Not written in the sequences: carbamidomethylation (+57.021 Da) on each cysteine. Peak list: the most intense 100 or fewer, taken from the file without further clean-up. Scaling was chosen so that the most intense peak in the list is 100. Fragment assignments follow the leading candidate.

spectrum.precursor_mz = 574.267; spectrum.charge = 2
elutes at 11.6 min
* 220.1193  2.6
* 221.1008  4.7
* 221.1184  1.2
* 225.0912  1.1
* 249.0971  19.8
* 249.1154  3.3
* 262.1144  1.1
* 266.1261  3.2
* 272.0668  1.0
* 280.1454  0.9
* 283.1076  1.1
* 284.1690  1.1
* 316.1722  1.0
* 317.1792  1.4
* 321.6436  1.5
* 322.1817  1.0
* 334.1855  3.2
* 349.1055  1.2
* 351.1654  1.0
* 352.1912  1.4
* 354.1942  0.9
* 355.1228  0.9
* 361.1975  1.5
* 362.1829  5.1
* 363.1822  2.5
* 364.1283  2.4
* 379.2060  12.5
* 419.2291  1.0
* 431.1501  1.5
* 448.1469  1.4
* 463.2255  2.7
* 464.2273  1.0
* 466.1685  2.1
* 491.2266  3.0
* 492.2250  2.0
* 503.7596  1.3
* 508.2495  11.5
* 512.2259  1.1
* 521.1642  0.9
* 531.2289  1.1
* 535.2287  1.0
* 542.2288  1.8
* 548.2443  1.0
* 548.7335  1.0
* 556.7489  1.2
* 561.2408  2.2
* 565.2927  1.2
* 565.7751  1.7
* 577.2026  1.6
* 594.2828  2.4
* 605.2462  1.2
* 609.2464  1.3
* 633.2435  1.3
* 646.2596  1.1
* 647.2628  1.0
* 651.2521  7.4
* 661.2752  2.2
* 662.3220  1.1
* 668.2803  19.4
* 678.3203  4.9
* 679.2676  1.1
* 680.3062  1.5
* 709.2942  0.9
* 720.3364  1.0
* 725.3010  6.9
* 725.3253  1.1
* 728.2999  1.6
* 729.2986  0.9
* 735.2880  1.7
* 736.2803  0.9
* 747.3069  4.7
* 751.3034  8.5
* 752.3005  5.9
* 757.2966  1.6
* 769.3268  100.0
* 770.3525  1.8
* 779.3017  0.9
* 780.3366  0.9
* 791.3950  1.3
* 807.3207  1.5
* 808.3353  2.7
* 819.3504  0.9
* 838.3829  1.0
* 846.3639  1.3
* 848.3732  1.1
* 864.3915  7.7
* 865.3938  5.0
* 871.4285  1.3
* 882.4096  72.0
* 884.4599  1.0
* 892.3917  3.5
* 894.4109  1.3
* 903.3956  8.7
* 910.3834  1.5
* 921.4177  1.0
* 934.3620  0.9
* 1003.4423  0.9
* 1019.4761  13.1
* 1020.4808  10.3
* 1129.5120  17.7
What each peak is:
mz,ion
769.3268,b6
882.4096,y7
249.0971,b2-NH3
668.2803,y5
1019.4761,y8
379.2060,b3
508.2495,y4
1020.4808,y8 13C
864.3915,y7-H2O
651.2521,y5-NH3
362.1829,b3-NH3
865.3938,y7-H2O 13C
266.1261,b2
491.2266,y4-NH3
463.2255,b4-NH3
808.3353,b7-H2O
361.1975,b3-H2O
448.1469,int(TCEG)
512.2259,int(HITC)
322.1817,y2
464.2273,b4-NH3 13C
Ranked matches:
#1 QHITCEGFR, probability 0.99
PTMs: only the fixed ones | Elemental formula: C48H74N16O15S | Explained intensity: 65% | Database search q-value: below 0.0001 | Stretches of unproven order: F8-R9

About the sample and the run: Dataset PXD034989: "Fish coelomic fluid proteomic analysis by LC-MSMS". enzyme=trypsin. Instrument: timsTOF Pro.